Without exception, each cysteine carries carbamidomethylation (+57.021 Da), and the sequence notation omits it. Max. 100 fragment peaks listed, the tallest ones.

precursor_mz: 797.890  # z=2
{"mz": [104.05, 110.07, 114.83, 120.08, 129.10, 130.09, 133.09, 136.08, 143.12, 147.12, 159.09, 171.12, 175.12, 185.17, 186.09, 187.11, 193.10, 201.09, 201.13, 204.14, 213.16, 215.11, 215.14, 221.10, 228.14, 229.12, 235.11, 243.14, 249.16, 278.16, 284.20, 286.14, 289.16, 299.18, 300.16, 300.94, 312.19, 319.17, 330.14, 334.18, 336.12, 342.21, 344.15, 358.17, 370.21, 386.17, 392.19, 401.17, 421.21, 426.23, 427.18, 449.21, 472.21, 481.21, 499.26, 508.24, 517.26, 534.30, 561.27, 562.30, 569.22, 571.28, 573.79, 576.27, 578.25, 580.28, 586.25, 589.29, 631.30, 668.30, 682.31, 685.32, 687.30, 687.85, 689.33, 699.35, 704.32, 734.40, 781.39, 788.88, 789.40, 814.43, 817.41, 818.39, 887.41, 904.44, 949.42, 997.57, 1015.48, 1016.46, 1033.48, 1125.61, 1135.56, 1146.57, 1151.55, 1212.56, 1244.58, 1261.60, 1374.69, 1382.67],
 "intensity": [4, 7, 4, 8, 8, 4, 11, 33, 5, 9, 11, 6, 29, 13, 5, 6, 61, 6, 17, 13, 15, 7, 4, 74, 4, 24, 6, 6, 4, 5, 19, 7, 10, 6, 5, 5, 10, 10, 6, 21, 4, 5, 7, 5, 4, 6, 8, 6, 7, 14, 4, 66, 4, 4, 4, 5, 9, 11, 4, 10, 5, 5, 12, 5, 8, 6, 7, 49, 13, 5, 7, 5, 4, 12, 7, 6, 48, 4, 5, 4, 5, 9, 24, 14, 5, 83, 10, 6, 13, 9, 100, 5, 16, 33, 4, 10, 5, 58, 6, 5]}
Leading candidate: GYIDIESIDYNHR - near certain
Modified residues: none | Chemical formula: C70H103N19O24 | Order taken from the database: G1-Y2
What each peak is: 175.12 (y1), 312.19 (y2), 426.23 (y3), 589.29 (y4), 704.32 (y5), 817.41 (y6), 904.44 (y7), 1033.48 (y8), 1146.57 (y9), 573.79 (y9(2+)), 1261.60 (y10), 631.30 (y10(2+)), 1374.69 (y11), 687.85 (y11(2+)), 221.10 (b2), 334.18 (b3), 449.21 (b4), 562.30 (b5), 571.28 (y4-H2O), 687.30 (y5-NH3), 887.41 (y7-NH3), 1015.48 (y8-H2O), 1016.46 (y8-NH3), 508.24 (y8-H2O(2+)), 1244.58 (y10-NH3), 1151.55 (b10-H2O), 193.10 (a2), 421.21 (a4), 534.30 (a5), 788.88 (precursor-H2O(2+)), 201.13 (int SI), 215.14 (int IE-CO), 229.12 (int ID), 243.14 (int IE), 342.21 (int IDI), 358.17 (int DIE), 392.19 (int YID), 110.07 (immonium H), 136.08 (immonium Y)

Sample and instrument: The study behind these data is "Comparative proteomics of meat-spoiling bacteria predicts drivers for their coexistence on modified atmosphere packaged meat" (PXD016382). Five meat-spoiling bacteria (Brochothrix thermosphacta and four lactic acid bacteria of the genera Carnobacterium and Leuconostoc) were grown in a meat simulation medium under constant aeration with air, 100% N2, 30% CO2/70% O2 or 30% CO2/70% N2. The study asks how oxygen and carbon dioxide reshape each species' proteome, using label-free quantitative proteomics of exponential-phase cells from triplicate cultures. Experimental condition: material: bacterial cells; medium: meat simulation medium; time: exponential growth phase. Protein cleavage by trypsin. The fragmentation method was HCD, and the measurements were made on Q Exactive HF-X.